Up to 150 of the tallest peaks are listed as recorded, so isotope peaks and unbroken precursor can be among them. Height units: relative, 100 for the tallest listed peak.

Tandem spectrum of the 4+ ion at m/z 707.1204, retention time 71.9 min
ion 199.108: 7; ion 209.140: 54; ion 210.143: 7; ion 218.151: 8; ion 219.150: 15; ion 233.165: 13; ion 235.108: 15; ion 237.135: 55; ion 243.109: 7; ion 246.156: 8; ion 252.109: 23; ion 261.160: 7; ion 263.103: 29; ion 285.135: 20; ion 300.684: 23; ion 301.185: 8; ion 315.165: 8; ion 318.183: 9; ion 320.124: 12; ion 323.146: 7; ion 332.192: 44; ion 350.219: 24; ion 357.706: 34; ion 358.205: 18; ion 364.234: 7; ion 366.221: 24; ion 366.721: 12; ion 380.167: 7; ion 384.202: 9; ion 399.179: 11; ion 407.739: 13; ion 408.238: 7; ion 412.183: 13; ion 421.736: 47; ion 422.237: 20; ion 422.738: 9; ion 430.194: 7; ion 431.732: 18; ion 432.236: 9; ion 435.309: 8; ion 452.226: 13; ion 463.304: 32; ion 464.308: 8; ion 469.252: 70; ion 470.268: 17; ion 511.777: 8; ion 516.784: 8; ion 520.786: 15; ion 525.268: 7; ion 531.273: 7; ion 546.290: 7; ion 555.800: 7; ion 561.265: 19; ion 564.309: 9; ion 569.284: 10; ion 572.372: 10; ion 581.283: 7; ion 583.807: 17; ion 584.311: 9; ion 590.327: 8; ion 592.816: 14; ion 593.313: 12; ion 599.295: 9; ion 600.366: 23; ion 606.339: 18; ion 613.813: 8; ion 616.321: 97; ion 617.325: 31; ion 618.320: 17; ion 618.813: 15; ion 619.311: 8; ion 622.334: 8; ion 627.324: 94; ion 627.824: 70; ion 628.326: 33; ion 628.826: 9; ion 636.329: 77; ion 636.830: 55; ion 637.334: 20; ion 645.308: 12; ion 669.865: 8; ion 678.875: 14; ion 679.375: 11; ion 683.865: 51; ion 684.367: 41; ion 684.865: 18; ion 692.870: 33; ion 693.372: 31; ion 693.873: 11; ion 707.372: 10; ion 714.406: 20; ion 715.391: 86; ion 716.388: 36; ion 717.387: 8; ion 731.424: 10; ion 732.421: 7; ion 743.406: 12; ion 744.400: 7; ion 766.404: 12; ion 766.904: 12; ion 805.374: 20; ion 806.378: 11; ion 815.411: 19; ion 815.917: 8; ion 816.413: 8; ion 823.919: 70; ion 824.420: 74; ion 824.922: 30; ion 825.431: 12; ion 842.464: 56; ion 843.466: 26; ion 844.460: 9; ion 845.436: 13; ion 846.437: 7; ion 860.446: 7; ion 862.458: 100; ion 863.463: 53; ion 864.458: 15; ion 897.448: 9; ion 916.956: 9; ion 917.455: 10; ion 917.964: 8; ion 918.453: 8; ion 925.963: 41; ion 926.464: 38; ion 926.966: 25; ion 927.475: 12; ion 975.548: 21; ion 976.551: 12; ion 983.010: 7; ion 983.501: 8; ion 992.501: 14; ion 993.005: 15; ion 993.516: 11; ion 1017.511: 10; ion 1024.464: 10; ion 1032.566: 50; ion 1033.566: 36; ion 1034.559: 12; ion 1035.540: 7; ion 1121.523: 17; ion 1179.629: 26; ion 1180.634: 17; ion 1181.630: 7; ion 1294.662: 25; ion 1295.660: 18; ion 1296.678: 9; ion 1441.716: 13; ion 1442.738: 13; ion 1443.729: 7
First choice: HVLIHNQPTSGSLFDFGLFVFHNAK
Certainty: very strong
PTMs: none; Formula: C133H193N35O34; Matched intensity: 83%; Bonds covered: 21 of 24; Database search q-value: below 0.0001
Fragment assignments: 218.15 is y2; 332.19 is y3; 469.25 is y4; 616.32 is y5; 715.39 is y6; 862.46 is y7; 431.73 is y7++; 975.55 is y8; 1032.57 is y9; 516.78 is y9++; 1179.63 is y10; 1294.66 is y11; 1441.72 is y12; 992.50 is y18++; 237.14 is b2; 350.22 is b3; 463.30 is b4; 600.37 is b5; 300.68 is b5++; 714.41 is b6; 357.71 is b6++; 842.46 is b7; 421.74 is b7++; 470.27 is b8++; 520.79 is b9++; 592.82 is b11++; 636.33 is b12++; 692.87 is b13++; 766.40 is b14++; 823.92 is b15++; 897.45 is b16++; 925.96 is b17++; 315.17 is y3-NH3; 452.23 is y4-NH3; 599.30 is y5-NH3; 845.44 is y7-NH3; 511.78 is b9-H2O++; 583.81 is b11-H2O++; 627.32 is b12-H2O++; 683.87 is b13-H2O++; 815.41 is b15-NH3++; 916.96 is b17-H2O++; 209.14 is a2; 435.31 is a4; 199.11 is int. PT; 233.17 is int. LF-CO; 235.11 is int. FD-CO; 243.11 is int. NQ; 252.11 is int. HN; 261.16 is int. LF; 263.10 is int. FD; 285.14 is int. FH; 318.18 is int. FGL; 320.12 is int. DFG; 323.15 is int. HNA; 364.23 is int. LIH; 380.17 is int. HNQ; 384.20 is int. VFH; 399.18 is int. FHN; 430.19 is int. PTSGS; 531.27 is int. FVFH; 210.14 is a2 13C; 301.19 is b5++ 13C; 358.21 is b6++ 13C; 422.24 is b7++ 13C; 422.74 is b7++ 13C2; 432.24 is y7++ 13C; 464.31 is b4 13C; 584.31 is b11-H2O++ 13C; 593.31 is b11++ 13C; 617.33 is y5 13C; 627.82 is b12-H2O++ 13C; 628.33 is b12-H2O++ 13C2; 628.83 is b12-H2O++ 13C3; 636.83 is b12++ 13C; 637.33 is b12++ 13C2; 684.37 is b13-H2O++ 13C; 684.87 is b13-H2O++ 13C2; 693.37 is b13++ 13C; 693.87 is b13++ 13C2; 716.39 is y6 13C; 717.39 is y6 13C2; 766.90 is b14++ 13C; 815.92 is b15-NH3++ 13C; 816.41 is b15-NH3++ 13C2; 824.42 is b15++ 13C; 824.92 is b15++ 13C2; 825.43 is b15++ 13C3; 843.47 is b7 13C; 846.44 is y7-NH3 13C; 863.46 is y7 13C; 917.46 is b17-H2O++ 13C; 917.96 is b17-H2O++ 13C2; 926.46 is b17++ 13C; 926.97 is b17++ 13C2; 927.48 is b17++ 13C3; 976.55 is y8 13C; 993.01 is y18++ 13C; 1033.57 is y9 13C; 1180.63 is y10 13C; 1181.63 is y10 13C2; 1295.66 is y11 13C

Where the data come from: Proteolytic enzyme: trypsin. The peptide ions were fragmented by HCD.